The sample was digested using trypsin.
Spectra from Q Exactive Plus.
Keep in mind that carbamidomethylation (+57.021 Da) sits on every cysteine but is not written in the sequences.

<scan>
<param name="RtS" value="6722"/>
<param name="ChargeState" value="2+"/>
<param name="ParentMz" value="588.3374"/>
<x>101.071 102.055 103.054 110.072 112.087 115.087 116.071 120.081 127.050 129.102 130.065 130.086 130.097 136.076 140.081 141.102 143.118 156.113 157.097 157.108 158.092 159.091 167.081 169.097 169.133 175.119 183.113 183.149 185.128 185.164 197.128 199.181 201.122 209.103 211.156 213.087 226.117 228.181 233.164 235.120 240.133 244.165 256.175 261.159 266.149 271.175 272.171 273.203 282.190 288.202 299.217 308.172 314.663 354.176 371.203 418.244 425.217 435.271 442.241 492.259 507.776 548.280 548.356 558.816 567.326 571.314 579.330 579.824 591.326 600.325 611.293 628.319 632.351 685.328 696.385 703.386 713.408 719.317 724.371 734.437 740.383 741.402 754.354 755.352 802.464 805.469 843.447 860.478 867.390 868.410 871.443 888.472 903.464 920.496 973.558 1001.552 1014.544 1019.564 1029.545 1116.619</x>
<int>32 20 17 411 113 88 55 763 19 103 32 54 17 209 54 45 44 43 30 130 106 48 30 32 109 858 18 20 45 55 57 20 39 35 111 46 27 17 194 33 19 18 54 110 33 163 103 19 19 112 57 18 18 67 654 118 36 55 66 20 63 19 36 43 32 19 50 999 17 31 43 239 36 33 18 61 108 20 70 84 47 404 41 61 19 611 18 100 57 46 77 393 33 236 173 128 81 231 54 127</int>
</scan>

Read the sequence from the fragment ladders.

Precursor m/z 588.3374, charge 2+, neutral mass 1174.660 Da.

y series, read from the C-terminus, starting from water plus a proton (19.018):
y1 175.119: +156.101 = R
y2 288.202: +113.083 = L/I
y3 435.271: +147.069 = F
y4 548.356: +113.085 = L/I
y5 734.437: +186.081 = W
y6 805.469: +71.032 = A
y7 920.496: +115.027 = D
y8 1019.564: +99.068 = V
Subtract the last y ion from the whole peptide (MH+): 156.10 = R

Beginning at a proton (1.007), read the b ions from the N-terminus:
b2 256.175: +255.168 = a gap (could be R + V, in either order)
b3 371.203: +115.028 = D
b4 442.241: +71.038 = A
b5 628.319: +186.078 = W
b6 741.402: +113.083 = L/I
b7 888.472: +147.070 = F
b8 1001.552: +113.080 = L/I
Between the last b ion and the whole peptide (MH+ - H2O): 156.10 = R

The assignment is RVDAWIFIR, and calculation gives its mass as 1174.661 Da. Caveat: nothing in these steps tells L from I.

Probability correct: 99%
Peak identities:
112.087	immonium R-NH3
120.081	immonium F
157.108	y1-H2O+
158.092	y1-NH3+
159.091	immonium W
175.119	y1+
228.181	a2+
233.164	internal-IF-CO
256.175	b2+
261.159	internal-IF
271.175	y2-NH3+
288.202	y2+
314.663	b5++
354.176	b3-NH3+
371.203	b3+
418.244	y3-NH3+
425.217	b4-NH3+
435.271	y3+
442.241	b4+
548.356	y4+
579.330	parent-H2O++
579.824	parent-NH3++
600.325	a5+
611.293	b5-NH3+
628.319	b5+
713.408	a6+
724.371	b6-NH3+
734.437	y5+
741.402	b6+
805.469	y6+
860.478	a7+
871.443	b7-NH3+
888.472	b7+
903.464	y7-NH3+
920.496	y7+
973.558	a8+
1001.552	b8+
1019.564	y8+